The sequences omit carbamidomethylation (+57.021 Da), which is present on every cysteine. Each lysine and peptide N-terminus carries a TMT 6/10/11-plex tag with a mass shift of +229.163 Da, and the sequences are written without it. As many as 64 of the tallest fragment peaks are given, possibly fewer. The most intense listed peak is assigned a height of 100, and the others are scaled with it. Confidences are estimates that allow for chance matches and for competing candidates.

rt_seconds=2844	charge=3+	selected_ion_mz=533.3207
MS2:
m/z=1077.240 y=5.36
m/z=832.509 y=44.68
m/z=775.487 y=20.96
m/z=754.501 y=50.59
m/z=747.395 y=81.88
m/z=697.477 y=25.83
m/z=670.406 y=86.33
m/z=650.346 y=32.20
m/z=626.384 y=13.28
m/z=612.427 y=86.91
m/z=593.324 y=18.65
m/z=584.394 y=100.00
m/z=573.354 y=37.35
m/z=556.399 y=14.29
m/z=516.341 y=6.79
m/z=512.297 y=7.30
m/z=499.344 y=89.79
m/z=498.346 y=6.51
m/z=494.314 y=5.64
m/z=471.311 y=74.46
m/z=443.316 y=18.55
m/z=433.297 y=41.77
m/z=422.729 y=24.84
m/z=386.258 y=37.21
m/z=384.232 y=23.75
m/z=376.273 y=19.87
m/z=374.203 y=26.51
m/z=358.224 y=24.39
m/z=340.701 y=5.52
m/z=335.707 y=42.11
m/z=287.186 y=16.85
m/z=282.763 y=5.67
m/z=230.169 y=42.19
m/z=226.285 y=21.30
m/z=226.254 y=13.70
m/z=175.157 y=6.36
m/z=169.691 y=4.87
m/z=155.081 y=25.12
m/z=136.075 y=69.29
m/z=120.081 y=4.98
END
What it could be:
  GALLLGPPGCGK, firm, 99%
Modifications: only the fixed ones; Mass error: -1.5 ppm; Bonds covered: 10 of 11; Measured neutral mass: 1596.940 Da; Order taken from the database: G1-A2
Fragment annotation:
internal GP: 155.081
cleaved tag: 230.169
b2: 358.224
y5²⁺: 374.203
y1: 376.273
y6²⁺: 422.729
y2: 433.297
a3: 443.316
b3: 471.311
a4: 556.399
b4: 584.394
y3: 593.324
y4: 650.346
b5: 697.477
y5: 747.395
b6: 754.501

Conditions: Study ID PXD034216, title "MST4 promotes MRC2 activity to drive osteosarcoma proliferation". Sample source (organism): Homo sapiens. Conditions of this sample: strain: SaOS-2; material: osteosarcoma cells; tmt mix: MST4 overexpression and empty vector control, three replicates each. The digestion used trypsin. Setup: Orbitrap Fusion, HCD.